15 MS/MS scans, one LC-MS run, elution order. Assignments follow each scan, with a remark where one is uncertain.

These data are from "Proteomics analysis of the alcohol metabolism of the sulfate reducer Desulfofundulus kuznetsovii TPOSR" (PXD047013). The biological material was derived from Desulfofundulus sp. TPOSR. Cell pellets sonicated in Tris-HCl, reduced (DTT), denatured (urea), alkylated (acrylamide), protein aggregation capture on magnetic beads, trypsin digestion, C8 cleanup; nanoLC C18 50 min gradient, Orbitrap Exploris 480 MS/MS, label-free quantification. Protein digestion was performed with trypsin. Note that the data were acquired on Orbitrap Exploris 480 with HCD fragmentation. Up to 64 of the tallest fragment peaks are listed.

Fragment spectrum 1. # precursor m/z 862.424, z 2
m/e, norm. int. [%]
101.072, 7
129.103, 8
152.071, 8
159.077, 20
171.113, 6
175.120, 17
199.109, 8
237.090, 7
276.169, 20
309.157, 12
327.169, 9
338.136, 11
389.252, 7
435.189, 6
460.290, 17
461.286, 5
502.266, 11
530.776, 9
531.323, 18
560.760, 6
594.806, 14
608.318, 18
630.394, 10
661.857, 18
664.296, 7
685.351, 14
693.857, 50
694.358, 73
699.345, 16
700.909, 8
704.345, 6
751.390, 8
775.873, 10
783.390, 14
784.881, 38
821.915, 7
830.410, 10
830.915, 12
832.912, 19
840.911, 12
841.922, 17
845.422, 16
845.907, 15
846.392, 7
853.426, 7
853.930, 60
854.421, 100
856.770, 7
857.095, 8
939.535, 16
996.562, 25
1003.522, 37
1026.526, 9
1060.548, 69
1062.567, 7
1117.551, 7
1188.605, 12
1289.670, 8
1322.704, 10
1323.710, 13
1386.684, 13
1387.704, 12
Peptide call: no confident match

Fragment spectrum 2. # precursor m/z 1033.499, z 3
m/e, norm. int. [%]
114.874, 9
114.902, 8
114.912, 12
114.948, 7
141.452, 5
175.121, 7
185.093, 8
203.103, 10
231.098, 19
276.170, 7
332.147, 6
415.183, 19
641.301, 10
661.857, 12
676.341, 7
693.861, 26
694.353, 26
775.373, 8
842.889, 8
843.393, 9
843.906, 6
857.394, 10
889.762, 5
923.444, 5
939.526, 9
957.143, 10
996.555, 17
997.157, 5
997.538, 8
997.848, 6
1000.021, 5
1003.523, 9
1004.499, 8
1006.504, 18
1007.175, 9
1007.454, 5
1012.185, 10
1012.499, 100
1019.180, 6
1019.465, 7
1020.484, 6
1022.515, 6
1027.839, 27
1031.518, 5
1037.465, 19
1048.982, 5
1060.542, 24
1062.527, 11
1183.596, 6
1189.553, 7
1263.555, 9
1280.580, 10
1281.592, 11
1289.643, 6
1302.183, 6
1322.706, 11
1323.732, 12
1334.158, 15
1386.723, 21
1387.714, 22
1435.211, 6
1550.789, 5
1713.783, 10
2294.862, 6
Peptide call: TETTP[+15.9949]YGRDPEKTGYPTQGPEM[+15.9949]VAAITR, less likely
Peak labels: 1027.839 is parent-NH3+++, 693.861 is y13++, 1060.542 is y10, 1387.714 is y13 13C, 1386.723 is y13, 1037.465 is b9, 415.183 is b4-H2O, 231.098 is b2, 996.555 is y10-CH4SO, 661.857 is y13-CH4SO++, 1322.706 is y13-CH4SO, 203.103 is a2, 1003.523 is y9, 939.526 is y9-CH4SO, 1263.555 is b11, 775.373 is b14++, 276.170 is y2, 175.121 is y1, 332.147 is b3, 1022.515 is y19-H2O++, 1289.643 is y12, 1031.518 is y19++

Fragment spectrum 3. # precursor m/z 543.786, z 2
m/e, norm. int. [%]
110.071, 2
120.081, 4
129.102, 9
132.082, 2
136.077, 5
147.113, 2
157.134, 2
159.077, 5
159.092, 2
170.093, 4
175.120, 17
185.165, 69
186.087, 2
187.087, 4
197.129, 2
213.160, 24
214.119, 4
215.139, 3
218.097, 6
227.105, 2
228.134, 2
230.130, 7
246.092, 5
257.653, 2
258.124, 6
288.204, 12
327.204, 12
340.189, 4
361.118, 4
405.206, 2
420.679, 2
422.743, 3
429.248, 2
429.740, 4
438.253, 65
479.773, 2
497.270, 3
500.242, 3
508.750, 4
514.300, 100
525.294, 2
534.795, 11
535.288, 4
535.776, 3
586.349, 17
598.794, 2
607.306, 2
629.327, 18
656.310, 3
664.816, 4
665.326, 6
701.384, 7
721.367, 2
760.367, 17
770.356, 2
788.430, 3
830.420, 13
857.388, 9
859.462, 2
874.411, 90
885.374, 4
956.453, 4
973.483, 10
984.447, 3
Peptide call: unassigned

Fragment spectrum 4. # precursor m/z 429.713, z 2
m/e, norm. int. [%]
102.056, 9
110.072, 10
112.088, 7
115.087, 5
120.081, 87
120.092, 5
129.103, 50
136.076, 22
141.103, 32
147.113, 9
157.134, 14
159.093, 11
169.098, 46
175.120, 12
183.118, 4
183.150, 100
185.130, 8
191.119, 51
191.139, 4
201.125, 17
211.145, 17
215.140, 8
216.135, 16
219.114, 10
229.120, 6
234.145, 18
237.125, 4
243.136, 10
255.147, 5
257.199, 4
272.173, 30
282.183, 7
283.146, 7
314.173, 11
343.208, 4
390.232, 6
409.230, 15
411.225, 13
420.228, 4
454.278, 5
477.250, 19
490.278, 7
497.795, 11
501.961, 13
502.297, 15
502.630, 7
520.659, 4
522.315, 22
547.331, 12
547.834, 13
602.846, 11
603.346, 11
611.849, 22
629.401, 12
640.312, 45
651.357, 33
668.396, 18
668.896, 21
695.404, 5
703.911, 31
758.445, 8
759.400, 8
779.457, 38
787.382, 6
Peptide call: AFYGWSK, highly likely
Peak labels: 120.081 is F immonium, 191.119 is a2, 129.103 is y1-H2O, 640.312 is y5, 136.076 is Y immonium, 477.250 is y4, 234.145 is y2, 216.135 is y2-H2O, 159.093 is W immonium, 219.114 is b2, 147.113 is y1, 787.382 is y6, 420.228 is y3

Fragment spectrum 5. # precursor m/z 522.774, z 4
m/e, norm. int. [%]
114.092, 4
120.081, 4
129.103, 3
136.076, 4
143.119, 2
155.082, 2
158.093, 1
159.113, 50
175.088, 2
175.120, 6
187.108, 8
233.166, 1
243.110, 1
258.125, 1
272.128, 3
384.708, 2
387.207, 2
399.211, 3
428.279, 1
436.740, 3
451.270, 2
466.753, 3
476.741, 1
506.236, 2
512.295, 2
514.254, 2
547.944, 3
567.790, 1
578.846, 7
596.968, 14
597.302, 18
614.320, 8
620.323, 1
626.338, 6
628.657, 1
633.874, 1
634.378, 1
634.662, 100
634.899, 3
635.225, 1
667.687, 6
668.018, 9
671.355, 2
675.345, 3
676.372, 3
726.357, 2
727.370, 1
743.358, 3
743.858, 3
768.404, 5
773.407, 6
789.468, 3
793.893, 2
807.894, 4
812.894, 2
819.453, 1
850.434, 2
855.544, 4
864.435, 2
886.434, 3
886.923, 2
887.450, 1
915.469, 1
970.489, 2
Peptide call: SVLFREETRW[+15.9949]PGYYIR, more likely than not
Peak labels: 634.662 is y14+++, 159.113 is a2, 597.302 is y4-NH3, 596.968 is y13+++, 668.018 is y15+++ 13C, 187.108 is b2, 667.687 is y15+++, 175.120 is y1, 768.404 is y6, 136.076 is Y immonium, 120.081 is F immonium, 743.858 is y11++ 13C, 886.434 is y13-NH3++, 743.358 is y11++, 547.944 is y12+++, 812.894 is y12-NH3++, 671.355 is y5, 384.708 is y6++, 970.489 is y7, 451.270 is y3, 155.082 is internal PG, 158.093 is y1-NH3

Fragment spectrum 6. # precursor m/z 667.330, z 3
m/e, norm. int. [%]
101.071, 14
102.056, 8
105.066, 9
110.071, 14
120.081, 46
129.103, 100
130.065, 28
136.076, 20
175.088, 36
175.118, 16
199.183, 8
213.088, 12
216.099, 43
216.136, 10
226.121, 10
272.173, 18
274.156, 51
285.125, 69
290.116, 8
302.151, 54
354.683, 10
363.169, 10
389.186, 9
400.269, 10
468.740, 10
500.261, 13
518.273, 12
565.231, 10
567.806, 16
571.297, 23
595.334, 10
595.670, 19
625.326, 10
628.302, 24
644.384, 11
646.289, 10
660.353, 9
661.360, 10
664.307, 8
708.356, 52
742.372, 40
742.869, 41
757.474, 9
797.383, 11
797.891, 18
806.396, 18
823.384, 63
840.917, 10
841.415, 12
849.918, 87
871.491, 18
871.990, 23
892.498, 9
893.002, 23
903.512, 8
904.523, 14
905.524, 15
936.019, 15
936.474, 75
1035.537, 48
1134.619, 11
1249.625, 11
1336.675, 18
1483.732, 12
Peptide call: VW[+15.9949]SQFSDVVIDHANNPR, more likely than not
Peak labels: 849.918 is y15++, 936.474 is y8, 823.384 is y7, 302.151 is b2, 708.356 is y6, 274.156 is a2, 1035.537 is y9, 120.081 is F immonium, 216.099 is internal SQ, 742.869 is y13++ 13C, 742.372 is y13++, 571.297 is y5, 272.173 is y2, 806.396 is y14++, 797.891 is y14-NH3++, 1336.675 is y12, 175.118 is y1, 567.806 is y10++, 101.071 is Q immonium, 110.071 is H immonium, 500.261 is y4, 518.273 is y9++, 841.415 is y15-NH3++, 1483.732 is y13, 797.383 is y14-H2O++, 1134.619 is y10, 1249.625 is y11, 363.169 is internal SQF, 625.326 is y11++, 354.683 is y6++, 468.740 is y8++, 646.289 is b5-H2O, 840.917 is y15-H2O++, 389.186 is b3, 290.116 is internal W[+15.9949]S, 664.307 is b5

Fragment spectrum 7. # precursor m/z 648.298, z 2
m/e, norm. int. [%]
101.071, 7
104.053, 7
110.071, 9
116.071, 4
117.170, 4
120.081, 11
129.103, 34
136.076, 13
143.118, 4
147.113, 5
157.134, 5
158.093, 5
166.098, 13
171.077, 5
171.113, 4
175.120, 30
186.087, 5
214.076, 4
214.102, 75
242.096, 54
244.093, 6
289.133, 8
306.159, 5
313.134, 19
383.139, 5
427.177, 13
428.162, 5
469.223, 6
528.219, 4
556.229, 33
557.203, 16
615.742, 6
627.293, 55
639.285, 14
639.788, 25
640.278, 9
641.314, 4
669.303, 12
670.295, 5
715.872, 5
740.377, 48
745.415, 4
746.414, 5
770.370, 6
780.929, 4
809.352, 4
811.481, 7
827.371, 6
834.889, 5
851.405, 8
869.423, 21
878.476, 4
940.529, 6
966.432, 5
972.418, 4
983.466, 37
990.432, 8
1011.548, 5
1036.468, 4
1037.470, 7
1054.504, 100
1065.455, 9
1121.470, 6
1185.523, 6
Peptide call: unassigned

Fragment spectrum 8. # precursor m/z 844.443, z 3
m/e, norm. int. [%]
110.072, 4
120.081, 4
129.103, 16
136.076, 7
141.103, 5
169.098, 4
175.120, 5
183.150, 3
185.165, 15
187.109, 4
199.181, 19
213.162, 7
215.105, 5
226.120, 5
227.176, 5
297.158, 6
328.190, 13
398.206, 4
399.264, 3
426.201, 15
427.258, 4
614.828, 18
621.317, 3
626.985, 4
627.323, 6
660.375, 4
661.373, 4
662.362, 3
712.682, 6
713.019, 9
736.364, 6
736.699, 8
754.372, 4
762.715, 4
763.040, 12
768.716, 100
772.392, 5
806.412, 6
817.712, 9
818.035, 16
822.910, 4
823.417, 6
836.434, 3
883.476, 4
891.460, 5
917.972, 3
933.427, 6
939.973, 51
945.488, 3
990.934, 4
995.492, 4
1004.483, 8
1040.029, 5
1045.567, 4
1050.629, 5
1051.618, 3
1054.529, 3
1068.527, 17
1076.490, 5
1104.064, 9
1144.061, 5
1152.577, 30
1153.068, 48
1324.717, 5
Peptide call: LLPAGAEPHTWEPTPRDMAALTR at M+1, highly likely
Peak labels: 768.716 is y21+++, 939.973 is y16++, 1153.068 is y21++ 13C, 1152.577 is y21++, 199.181 is a2, 614.828 is y11++, 1068.527 is y19++, 426.201 is internal PAGAE, 1004.483 is y17++, 736.699 is y20+++ 13C, 823.417 is y14++ 13C, 806.412 is y22+++, 297.158 is internal PAGA, 736.364 is y20+++, 175.120 is y1, 227.176 is b2, 772.392 is y13++, 226.120 is internal PAG, 1144.061 is y21-NH3++, 110.072 is H immonium, 995.492 is y17-H2O++, 822.910 is y14++, 662.362 is y6

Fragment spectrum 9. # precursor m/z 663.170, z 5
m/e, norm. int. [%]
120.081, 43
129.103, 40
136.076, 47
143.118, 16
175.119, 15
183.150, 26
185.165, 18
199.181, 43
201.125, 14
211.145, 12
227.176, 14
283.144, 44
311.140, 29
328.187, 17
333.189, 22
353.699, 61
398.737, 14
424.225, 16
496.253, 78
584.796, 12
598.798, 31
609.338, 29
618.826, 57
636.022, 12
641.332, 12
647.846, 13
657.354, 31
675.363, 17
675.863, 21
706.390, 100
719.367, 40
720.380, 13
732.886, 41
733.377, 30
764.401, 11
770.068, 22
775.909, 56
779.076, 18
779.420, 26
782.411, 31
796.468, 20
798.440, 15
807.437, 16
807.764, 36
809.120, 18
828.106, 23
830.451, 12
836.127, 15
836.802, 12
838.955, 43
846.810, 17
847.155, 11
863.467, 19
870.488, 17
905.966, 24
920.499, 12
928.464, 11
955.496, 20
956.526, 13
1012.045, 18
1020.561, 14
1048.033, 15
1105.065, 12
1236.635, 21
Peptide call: GIVLTHGHEDHIGALPYVLKQLNVPIYGTR at M+1, more likely than not; or GIVLTHGHEDHIGALPYVLKQLN[+0.9840]VPIYGTR, less likely
A deamidated peptide is hard to tell from a heavier isotope of the unmodified one.
Peak labels for the leading candidate: 706.390 is y6, 496.253 is y4, 353.699 is y6++, 775.909 is b15++, 136.076 is Y immonium, 719.367 is b14++, 598.798 is b11++, 609.338 is y5, 905.966 is b17++, 333.189 is y3, 955.496 is b18++, 1012.045 is b19++, 143.118 is a2, 836.127 is b23+++, 175.119 is y1

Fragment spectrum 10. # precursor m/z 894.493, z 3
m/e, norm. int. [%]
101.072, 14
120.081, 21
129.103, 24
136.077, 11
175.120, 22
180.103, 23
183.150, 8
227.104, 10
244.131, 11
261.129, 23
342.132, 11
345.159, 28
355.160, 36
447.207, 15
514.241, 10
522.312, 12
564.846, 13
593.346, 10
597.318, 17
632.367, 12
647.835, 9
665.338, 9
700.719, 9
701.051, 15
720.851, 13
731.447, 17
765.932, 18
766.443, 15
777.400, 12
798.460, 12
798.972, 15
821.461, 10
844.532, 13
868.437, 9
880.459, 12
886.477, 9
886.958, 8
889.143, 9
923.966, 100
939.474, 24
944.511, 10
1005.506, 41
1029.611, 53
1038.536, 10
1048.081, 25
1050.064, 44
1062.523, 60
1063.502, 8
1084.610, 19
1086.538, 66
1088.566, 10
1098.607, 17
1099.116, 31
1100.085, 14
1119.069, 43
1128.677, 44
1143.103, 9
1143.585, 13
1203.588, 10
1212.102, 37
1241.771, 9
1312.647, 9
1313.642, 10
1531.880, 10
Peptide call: TQFHPTGVAFPEQIVGQLVTEKVR, almost certain
Peak labels: 1086.538 is b10, 1029.611 is y9, 1128.677 is y10, 939.474 is b9, 175.120 is y1, 120.081 is F immonium, 1084.610 is y20++, 731.447 is y6, 101.072 is Q immonium, 844.532 is y7, 720.851 is b13++, 564.846 is y10++, 632.367 is y5, 777.400 is b14++, 798.460 is y14++, 514.241 is b4, 1313.642 is b12 13C, 1312.647 is b12, 868.437 is b8, 1241.771 is y11

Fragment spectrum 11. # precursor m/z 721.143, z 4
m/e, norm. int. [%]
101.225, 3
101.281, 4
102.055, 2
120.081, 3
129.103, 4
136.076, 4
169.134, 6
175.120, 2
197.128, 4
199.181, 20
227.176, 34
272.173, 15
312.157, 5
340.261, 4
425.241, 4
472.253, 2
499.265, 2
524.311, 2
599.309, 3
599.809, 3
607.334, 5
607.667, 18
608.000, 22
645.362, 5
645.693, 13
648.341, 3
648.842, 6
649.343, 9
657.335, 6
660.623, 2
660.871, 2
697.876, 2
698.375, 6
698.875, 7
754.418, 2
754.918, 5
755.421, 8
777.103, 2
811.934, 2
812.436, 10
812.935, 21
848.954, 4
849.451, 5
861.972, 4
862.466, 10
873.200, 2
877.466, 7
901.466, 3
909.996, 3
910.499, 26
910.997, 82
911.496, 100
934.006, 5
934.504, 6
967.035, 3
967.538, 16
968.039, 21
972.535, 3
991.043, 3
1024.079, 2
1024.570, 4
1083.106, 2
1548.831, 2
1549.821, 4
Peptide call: REVGTNPFIIGPEEEEGNRLLEILR at M+1, highly likely
Peak labels: 877.466 is y15++, 934.504 is y16++ 13C, 657.335 is b6, 849.451 is y14++ 13C, 934.006 is y16++, 848.954 is y14++, 120.081 is F immonium, 901.466 is b8, 499.265 is b9-NH3++, 175.120 is y1, 102.055 is E immonium

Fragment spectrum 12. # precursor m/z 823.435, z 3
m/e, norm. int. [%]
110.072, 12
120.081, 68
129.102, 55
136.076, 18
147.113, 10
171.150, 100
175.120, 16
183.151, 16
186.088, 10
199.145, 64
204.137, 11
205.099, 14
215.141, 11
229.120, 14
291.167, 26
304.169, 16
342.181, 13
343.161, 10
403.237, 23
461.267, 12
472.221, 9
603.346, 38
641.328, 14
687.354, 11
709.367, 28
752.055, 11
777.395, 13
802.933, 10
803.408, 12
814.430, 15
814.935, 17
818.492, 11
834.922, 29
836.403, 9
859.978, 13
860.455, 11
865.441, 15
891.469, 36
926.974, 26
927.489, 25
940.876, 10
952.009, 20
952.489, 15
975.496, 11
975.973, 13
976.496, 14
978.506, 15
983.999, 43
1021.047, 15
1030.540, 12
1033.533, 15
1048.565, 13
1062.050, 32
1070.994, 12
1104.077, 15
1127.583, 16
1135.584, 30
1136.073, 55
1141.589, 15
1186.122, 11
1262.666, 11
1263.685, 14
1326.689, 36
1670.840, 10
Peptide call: none found

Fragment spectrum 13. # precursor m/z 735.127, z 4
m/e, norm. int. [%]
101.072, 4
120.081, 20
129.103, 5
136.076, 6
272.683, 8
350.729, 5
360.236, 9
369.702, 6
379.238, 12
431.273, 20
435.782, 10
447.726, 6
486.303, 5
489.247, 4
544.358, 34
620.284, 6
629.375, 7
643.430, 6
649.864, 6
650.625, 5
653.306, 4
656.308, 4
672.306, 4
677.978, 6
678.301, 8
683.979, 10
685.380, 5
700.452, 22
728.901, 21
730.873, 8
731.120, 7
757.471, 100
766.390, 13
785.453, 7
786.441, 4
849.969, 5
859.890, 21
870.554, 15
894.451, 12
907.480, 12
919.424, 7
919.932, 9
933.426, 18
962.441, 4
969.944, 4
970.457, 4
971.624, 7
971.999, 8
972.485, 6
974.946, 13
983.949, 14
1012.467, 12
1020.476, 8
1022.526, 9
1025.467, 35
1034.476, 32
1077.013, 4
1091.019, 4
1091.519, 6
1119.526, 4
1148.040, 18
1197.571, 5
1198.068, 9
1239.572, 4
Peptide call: FGREFLQTEDELSAGFTTIGGVLAGRK, carrying a potassium ion in place of a proton (+37.956 Da) at an undetermined site, about even
Peak labels: 757.471 is y8, 1025.467 is b18-H2O++, 544.358 is y5, 1034.476 is b18++, 700.452 is y7, 859.890 is b15++, 120.081 is F immonium, 431.273 is y4, 1148.040 is b21++, 933.426 is b16++, 870.554 is y9, 983.949 is b17++, 974.946 is b17-H2O++, 379.238 is y8++, 435.782 is y9++, 1198.068 is b22++ 13C, 360.236 is y3, 272.683 is y5++, 730.873 is parent-NH3++++, 971.624 is y10, 731.120 is parent-NH3++++ 13C, 643.430 is y6, 1091.519 is b19++ 13C, 486.303 is y10++, 350.729 is y7++, 1197.571 is b22++, 129.103 is y1-H2O, 1119.526 is b20++, 101.072 is Q immonium, 1091.019 is b19++

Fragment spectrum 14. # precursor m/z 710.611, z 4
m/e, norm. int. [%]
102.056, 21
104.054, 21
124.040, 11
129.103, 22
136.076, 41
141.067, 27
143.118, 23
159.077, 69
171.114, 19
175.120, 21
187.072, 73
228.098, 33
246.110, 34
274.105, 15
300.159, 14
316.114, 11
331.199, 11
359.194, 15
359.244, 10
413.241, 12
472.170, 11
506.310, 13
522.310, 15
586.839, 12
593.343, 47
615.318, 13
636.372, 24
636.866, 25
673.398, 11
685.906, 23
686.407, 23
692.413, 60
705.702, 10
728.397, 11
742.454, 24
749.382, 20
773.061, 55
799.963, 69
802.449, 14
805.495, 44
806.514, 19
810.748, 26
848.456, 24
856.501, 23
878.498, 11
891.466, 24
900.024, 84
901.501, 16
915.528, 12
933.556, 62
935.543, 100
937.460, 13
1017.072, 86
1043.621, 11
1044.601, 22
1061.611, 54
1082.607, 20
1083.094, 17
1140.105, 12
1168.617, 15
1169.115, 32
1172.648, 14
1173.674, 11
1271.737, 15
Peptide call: GEESTGDMYASIDLVVEKLEKQVE[+14.0157]R, about even; or GEESTGDMYASIDLVVEKLEK[+14.0157]QVER, less likely
These differ only in where the modification sits.
Peak labels for the leading candidate: 935.543 is y16++, 1017.072 is y17++, 900.024 is y15++, 187.072 is b2, 159.077 is a2, 799.963 is y13++, 136.076 is Y immonium, 246.110 is internal STG, 228.098 is internal STG-H2O, 1169.115 is y20++ 13C, 636.372 is y10++, 742.454 is y12++, 686.407 is y11++ 13C, 856.501 is y14++, 685.906 is y11++, 102.056 is E immonium, 104.054 is M immonium, 175.120 is y1, 1082.607 is y18++, 274.105 is internal TGD, 522.310 is y8++, 1168.617 is y20++, 1271.737 is y10, 802.449 is y6, 1140.105 is y19++, 915.528 is y7, 586.839 is y9++, 673.398 is y5, 1043.621 is y8, 316.114 is b3

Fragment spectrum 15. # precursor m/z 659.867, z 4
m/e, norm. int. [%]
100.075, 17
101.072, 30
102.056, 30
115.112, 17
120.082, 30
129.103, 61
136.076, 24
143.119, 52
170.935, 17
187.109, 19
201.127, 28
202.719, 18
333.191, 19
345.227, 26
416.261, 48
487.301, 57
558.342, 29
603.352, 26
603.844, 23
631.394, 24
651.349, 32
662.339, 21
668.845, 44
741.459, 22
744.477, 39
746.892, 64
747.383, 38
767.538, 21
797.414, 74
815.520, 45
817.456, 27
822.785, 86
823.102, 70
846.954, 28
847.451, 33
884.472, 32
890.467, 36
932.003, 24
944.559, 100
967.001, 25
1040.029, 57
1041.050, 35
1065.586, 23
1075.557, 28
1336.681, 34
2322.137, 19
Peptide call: IRFLTLAEVTGVSGQEGD[+14.0157]FEVKVK, less likely; or IRFLTLAEVTGVSGQE[+14.0157]GDFEVKVK, less likely; or IRFLTLAEVTGVSGQEGDFEVK[+14.0157]VK, less likely; or IRFLTLAEVTGVSGQEGDFE[+14.0157]VKVK, less likely
These differ only in where the modification sits.
Peak labels for the leading candidate: 944.559 is b8, 797.414 is y15++, 746.892 is y14++, 129.103 is y1-H2O, 815.520 is b7, 668.845 is y12++, 744.477 is b6, 1336.681 is y12, 847.451 is y16++ 13C, 101.072 is Q immonium, 102.056 is E immonium, 120.082 is F immonium, 846.954 is y16++, 631.394 is b5